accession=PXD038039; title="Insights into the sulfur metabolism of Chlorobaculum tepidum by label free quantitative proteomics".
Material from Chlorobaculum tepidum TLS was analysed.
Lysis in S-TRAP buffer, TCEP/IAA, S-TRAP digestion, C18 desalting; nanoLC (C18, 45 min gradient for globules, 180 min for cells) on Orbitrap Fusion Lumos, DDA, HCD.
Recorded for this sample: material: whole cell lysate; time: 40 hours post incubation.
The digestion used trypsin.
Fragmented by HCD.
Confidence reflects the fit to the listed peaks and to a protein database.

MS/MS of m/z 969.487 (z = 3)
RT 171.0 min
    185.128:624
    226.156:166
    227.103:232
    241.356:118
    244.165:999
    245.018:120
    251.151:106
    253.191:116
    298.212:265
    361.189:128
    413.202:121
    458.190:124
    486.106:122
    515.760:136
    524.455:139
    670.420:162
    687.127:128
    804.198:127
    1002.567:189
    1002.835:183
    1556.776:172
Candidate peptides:
- ALLAEDALAAEDKDEYLADNVFWVPK	low
Measured neutral mass: 2905.439 Da
Marked peaks: 244.165 (y2); 185.128 (b2); 298.212 (b3); 226.156 (y2-H2O); 361.189 (internal NVF)